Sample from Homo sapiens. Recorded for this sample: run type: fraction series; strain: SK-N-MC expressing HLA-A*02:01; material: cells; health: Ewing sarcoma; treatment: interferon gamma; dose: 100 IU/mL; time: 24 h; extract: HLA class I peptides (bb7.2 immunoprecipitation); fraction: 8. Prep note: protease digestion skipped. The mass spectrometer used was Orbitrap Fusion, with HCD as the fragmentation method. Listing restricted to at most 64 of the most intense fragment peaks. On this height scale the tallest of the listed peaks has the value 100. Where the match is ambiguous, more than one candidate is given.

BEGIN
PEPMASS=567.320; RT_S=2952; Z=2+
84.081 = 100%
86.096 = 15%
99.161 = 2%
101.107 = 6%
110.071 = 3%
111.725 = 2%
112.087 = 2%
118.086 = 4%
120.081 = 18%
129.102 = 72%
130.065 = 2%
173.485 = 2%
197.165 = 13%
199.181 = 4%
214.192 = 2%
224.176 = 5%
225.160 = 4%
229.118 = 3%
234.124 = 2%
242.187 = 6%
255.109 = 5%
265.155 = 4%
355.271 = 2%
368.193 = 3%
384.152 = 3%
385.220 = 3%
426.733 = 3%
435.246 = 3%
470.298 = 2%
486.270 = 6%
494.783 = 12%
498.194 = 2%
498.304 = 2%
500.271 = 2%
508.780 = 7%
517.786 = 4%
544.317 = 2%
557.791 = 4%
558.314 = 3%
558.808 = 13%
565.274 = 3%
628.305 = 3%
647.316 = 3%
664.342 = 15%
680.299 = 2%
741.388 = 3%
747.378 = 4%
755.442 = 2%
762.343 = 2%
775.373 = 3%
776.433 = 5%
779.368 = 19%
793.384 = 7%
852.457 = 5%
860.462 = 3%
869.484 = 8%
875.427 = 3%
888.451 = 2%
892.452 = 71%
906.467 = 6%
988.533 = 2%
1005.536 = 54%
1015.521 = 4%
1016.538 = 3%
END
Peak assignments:
118.09	y1 +V
265.16	y2 +F
664.34	y5 +REN
779.37	y6 +D
892.45	y7 +I
1005.54	y8 +L
242.19	b2 +KL
355.27	b3 +I
470.30	b4 +D
755.44	b6 +RE
869.48	b7 +N
435.25	b7 2+
508.78	b8 2+ +F
647.32	y5-NH3
762.34	y6-NH3
875.43	y7-NH3
224.18	b2-H2O
225.16	b2-NH3
852.46	b7-NH3
426.73	b7-NH3 2+
500.27	b8-NH3 2+
101.11	a1
214.19	a2
558.31	precursor-H2O 2+
558.81	precursor-NH3 2+
229.12	ID internal
385.22	IDR internal
498.30	LIDR internal
84.08	imm K-NH3
86.10	imm L/I
112.09	imm R-NH3
120.08	imm F
Candidate: KLIDRENFV, probability 99%
Formula: C51H84N14O15
Matched intensity: 67%
Backbone bonds with an ion: 7 of 8
Protein's organism: Homo sapiens